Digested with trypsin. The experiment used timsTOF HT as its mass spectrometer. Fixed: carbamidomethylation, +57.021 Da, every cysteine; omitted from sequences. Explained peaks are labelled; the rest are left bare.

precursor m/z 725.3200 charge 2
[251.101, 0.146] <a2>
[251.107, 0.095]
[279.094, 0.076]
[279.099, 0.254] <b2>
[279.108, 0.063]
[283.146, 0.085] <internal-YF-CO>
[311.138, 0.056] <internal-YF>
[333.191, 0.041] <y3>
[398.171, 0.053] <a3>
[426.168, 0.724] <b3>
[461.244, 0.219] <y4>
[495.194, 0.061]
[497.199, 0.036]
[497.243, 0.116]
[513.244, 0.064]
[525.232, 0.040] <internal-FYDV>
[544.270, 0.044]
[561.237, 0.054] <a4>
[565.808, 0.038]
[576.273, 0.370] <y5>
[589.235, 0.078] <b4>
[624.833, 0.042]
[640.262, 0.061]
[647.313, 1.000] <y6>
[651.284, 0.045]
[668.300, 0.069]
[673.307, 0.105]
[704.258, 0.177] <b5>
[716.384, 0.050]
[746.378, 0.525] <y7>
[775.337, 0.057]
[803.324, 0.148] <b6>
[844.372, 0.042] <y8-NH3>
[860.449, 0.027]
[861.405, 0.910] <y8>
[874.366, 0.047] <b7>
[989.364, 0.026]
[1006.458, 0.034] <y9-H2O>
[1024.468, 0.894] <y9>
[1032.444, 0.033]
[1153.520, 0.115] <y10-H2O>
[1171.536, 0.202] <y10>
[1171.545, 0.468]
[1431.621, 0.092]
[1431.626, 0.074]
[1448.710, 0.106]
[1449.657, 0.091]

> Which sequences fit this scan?
DYFYDVADQGTR
Estimated probability: 0.99

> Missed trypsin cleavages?
It has none.